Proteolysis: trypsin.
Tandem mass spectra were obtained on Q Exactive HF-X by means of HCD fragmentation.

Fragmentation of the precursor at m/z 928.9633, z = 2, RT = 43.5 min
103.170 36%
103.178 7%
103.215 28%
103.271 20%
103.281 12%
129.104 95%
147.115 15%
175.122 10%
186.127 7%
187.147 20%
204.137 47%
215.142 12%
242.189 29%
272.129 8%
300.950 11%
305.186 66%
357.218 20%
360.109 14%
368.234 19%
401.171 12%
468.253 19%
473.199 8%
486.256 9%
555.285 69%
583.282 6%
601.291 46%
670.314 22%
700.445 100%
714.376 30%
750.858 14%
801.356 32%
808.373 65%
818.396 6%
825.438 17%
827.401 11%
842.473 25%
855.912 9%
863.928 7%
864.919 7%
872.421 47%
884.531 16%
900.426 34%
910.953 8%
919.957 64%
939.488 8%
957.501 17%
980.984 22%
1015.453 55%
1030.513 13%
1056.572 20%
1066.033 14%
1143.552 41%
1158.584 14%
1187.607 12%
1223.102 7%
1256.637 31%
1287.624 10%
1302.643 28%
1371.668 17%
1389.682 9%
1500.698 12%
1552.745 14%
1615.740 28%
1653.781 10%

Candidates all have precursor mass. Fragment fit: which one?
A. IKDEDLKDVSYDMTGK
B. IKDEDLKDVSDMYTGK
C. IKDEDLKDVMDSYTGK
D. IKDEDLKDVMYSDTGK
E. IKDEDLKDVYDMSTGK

Best fit: C

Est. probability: 99%
Interpreted peaks: y1-H2O at 129.104, y1 at 147.115, y2-H2O at 186.127, y2 at 204.137, b2 at 242.189, y3 at 305.186, b3 at 357.218, internal DED at 360.109, y4 at 468.253, y5 at 555.285, b5-H2O at 583.282, b5 at 601.291, y6 at 670.314, b6 at 714.376, y13 2+ at 750.858, y7 at 801.356, y14 2+ at 808.373, b14-H2O 2+ at 818.396, b14 2+ at 827.401, b7 at 842.473, b15 2+ at 855.912, y15 2+ at 872.421, y8 at 900.426, parent-H2O 2+ at 919.957, b8-H2O at 939.488, b8 at 957.501, y9 at 1015.453, b9 at 1056.572, y10 at 1143.552, b10 at 1187.607, y11 at 1256.637, b11 at 1302.643, y12 at 1371.668, b12 at 1389.682, y13 at 1500.698, b13 at 1552.745, y14 at 1615.740, b14 at 1653.781